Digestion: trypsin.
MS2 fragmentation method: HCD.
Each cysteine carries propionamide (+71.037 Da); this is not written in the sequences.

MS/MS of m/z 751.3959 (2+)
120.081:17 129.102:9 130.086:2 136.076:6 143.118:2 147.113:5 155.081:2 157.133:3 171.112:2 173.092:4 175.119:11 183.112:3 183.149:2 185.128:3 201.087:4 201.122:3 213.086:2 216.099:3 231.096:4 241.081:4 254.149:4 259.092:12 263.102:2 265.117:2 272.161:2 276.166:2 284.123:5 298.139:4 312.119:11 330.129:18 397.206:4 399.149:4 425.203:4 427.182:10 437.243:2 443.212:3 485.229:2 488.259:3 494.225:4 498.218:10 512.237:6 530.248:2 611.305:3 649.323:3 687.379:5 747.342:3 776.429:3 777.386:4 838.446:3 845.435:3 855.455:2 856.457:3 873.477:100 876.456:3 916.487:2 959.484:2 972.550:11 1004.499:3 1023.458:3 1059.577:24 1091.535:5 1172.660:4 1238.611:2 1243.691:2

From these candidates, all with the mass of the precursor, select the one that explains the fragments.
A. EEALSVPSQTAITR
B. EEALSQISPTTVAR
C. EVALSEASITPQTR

The peptide is EEALSVPSQTAITR (A). b and y ion matches: 13 for A, 9 for B and 4 for C.

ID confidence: almost certain, 99%
Fragment matches: y1 = 175.119 | y2 = 276.166 | y7 = 776.429 | y8 = 873.477 | y8^2+ = 437.243 | y9 = 972.550 | y10 = 1059.577 | y11 = 1172.660 | y12 = 1243.691 | b2 = 259.092 | b3 = 330.129 | b4 = 443.212 | b5 = 530.248 | y8-NH3 = 856.457 | b2-H2O = 241.081 | b3-H2O = 312.119 | b4-H2O = 425.203 | b5-H2O = 512.237 | b6-H2O = 611.305 | a2 = 231.096 | internal-TA-H2O = 155.081 | internal-AL-CO = 157.133 | internal-TA = 173.092 | internal-LS-H2O = 183.112 | internal-AL = 185.128 | internal-EA = 201.087 | internal-LS = 201.122 | internal-SQ = 216.099 | internal-ALS-H2O = 254.149 | internal-ALS = 272.161